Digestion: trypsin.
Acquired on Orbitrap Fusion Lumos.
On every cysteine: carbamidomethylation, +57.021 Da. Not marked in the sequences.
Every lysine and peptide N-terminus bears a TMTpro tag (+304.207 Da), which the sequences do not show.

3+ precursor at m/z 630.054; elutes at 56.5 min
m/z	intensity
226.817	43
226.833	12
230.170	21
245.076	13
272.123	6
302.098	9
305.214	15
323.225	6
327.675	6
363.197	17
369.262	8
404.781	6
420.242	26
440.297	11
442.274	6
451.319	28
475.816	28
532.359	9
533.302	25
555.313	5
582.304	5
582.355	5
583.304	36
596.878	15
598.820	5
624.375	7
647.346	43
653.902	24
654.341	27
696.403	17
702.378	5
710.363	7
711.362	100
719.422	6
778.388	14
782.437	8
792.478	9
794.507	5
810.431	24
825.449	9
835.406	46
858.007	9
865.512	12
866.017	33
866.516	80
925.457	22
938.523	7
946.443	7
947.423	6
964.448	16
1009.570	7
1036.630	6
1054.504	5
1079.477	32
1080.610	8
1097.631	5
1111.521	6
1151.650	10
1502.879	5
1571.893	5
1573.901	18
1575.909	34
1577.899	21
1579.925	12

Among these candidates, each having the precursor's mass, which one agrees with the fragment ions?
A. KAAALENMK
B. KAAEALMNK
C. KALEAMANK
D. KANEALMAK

Best fit: A
A count of matched b and y ions gives 16 for A, 10 for B, 6 for C and 6 for D.

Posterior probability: 99%
Peak annotations: 305.214 = intact tag, 369.262 = b1^2+, 404.781 = b2^2+, 440.297 = b3^2+, 451.319 = y1, 475.816 = b4^2+, 532.359 = b5^2+, 582.355 = y2, 596.878 = b6^2+, 624.375 = prec-NH3^3+, 653.902 = b7^2+, 696.403 = y3, 719.422 = b8^2+, 825.449 = y4, 938.523 = y5, 1009.570 = y6, 1080.610 = y7, 1151.650 = y8
Probably mixed in: DYAGVDEGMNGLSTR, charge 3, m/z 630.31; its peaks: 363.197 = y3, 533.302 = y5, 583.304 = b2, 647.346 = y6, 654.341 = b3, 711.362 = b4, 778.388 = y7, 810.431 = b5, 835.406 = y8, 925.457 = b6, 964.448 = y9, 1054.504 = b7, 1079.477 = y10, 1111.521 = b8